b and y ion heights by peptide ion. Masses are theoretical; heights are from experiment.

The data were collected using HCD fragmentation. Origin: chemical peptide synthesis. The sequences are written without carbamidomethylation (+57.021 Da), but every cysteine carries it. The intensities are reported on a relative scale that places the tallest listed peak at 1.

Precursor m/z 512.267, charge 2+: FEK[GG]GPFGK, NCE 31
147.113/0.90 y(1),204.134/0.59 y(2),277.118/0.29 b(2),351.203/0.10 y(3),
374.211/0.11 y(6)^2,438.732/0.06 y(7)^2,448.255/0.28 y(4),505.277/0.76 y(5),
519.256/0.31 b(3),576.278/0.08 b(4),747.415/1.00 y(6),820.399/0.20 b(6),
876.457/0.30 y(7)

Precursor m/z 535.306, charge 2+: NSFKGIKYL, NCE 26
132.102/0.09 y(1),202.082/0.28 b(2),295.165/0.97 y(2),349.151/0.20 b(3),
361.234/0.02 y(6)^2,388.227/0.08 b(7)^2,423.260/0.24 y(3),434.768/0.16 y(7)^2,
469.758/1.00 b(8)^2,477.246/0.05 b(4),478.284/0.31 y(8)^2,534.267/0.10 b(5),
536.344/0.03 y(4),593.366/0.33 y(5),647.351/0.55 b(6),721.461/0.27 y(6),
775.446/0.60 b(7),868.529/0.25 y(7),938.509/0.06 b(8),955.561/0.05 y(8)

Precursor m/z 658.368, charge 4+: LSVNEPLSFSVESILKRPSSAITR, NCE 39
175.119/0.38 y(1),201.123/0.52 b(2),276.167/0.04 y(2),300.192/0.13 b(3),
376.900/0.01 y(10)^3,414.235/0.05 b(4),444.257/0.06 y(8)^2,460.288/0.03 y(4),
508.304/0.14 y(9)^2,519.642/0.03 y(14)^3,543.277/0.09 b(5),547.320/0.03 y(5),
548.653/0.03 y(15)^3,564.846/0.21 y(10)^2,621.388/0.13 y(11)^2,626.686/0.01 y(17)^3,
634.352/0.02 y(6),640.330/0.03 b(6),664.381/0.02 y(18)^3,664.904/0.59 y(12)^2,
696.732/0.04 y(19)^3,729.425/0.67 y(13)^2,731.405/0.37 y(7),753.414/0.02 b(7),
778.960/0.37 y(14)^2,819.451/0.01 b(23)^3,822.476/0.86 y(15)^2,840.446/0.03 b(8),
872.480/0.01 b(16)^2,887.506/0.09 y(8),896.010/0.49 y(16)^2,939.526/1.00 y(17)^2,
996.068/0.30 y(18)^2,1015.601/0.02 y(9),1042.573/0.01 b(19)^2,1044.594/0.42 y(19)^2,
1109.115/0.02 y(20)^2,1128.685/0.01 y(10),1166.137/0.02 y(21)^2

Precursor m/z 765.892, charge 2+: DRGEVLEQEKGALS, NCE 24
219.134/0.05 y(2),272.135/0.04 b(2),347.193/0.02 y(4),400.201/0.01 b(7)^2,
458.199/0.07 b(4),464.230/0.02 b(8)^2,475.287/0.15 y(5),528.751/0.02 b(9)^2,
557.268/0.19 b(5),592.799/0.06 b(10)^2,604.330/0.05 y(6),621.310/0.25 b(11)^2,
656.828/0.86 b(12)^2,670.352/0.30 b(6),708.378/0.35 y(13)^2,713.370/1.00 b(13)^2,
732.389/0.08 y(7),799.394/0.38 b(7),861.431/0.05 y(8),927.453/0.20 b(8),
974.515/0.03 y(9),1056.496/0.32 b(9),1184.591/0.08 b(10),1241.612/0.02 b(11),
1259.648/0.02 y(12)

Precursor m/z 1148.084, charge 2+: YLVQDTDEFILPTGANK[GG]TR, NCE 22
175.119/0.02 y(1),276.167/0.03 y(2),277.155/0.05 b(2),376.223/0.03 b(3),
504.282/0.02 b(4),619.309/0.05 b(5),632.347/0.04 y(4),720.356/0.03 b(6),
760.406/0.04 y(6),835.383/0.06 b(7),958.506/1.00 y(8),964.426/0.05 b(8),
1010.011/0.03 y(17)^2,1010.505/0.15 b(17)^2,1071.591/0.42 y(9),1111.494/0.10 b(9),
1184.675/0.10 y(10),1224.578/0.20 b(10),1331.743/0.06 y(11),1337.662/0.19 b(11),
1460.786/0.03 y(12)

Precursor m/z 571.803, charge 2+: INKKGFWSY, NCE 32
182.081/1.00 y(1),228.134/0.24 b(2),269.113/0.99 y(2),356.229/0.05 b(3),
437.750/0.09 b(7)^2,455.193/0.06 y(3),481.266/0.23 b(8)^2,484.324/0.08 b(4),
515.261/0.90 y(8)^2,688.414/0.11 b(6),787.377/0.40 y(6),874.493/0.25 b(7),
915.472/0.57 y(7),961.525/0.18 b(8),1029.515/0.52 y(8)

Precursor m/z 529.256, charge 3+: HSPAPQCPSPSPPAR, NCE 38
175.119/0.22 y(1),220.634/0.12 y(4)^2,225.098/0.36 b(2),245.624/0.02 b(5)^2,
309.653/0.12 b(6)^2,312.677/0.12 y(6)^2,343.209/0.10 y(3),356.193/0.02 y(7)^2,
389.669/0.07 b(7)^2,393.188/0.89 b(4),440.262/0.35 y(4),490.241/0.09 b(5),
527.294/0.17 y(5),618.299/0.34 b(6),624.346/1.00 y(6),711.378/0.19 y(7),
778.330/0.10 b(7),808.431/0.85 y(8),968.462/0.09 y(9)

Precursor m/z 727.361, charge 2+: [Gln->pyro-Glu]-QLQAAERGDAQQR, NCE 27
175.119/0.22 y(1),225.123/0.02 b(2),303.178/0.03 y(2),353.182/0.30 b(3),
415.715/0.29 y(7)^2,424.219/0.18 b(4),431.236/0.04 y(3),495.256/0.09 b(5),
502.273/1.00 y(4),551.273/0.03 y(10)^2,615.303/0.02 y(11)^2,617.300/0.02 y(5),
624.299/0.02 b(6),674.322/0.16 y(6),780.400/0.08 b(7),952.448/0.61 b(9),
1023.485/0.05 b(10),1151.544/0.08 b(11),1279.603/0.09 b(12)

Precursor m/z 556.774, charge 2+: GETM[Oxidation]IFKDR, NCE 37
175.119/0.52 y(1),187.071/0.40 b(2),283.158/0.03 y(4)^2,288.119/0.20 b(3),
290.146/0.16 y(2),339.700/0.07 y(5)^2,413.218/0.09 y(6)^2,418.241/0.31 y(3),
435.154/0.05 b(4),463.742/0.11 y(7)^2,565.309/1.00 y(4),678.393/0.71 y(5),
825.429/0.07 y(6),926.476/0.05 y(7)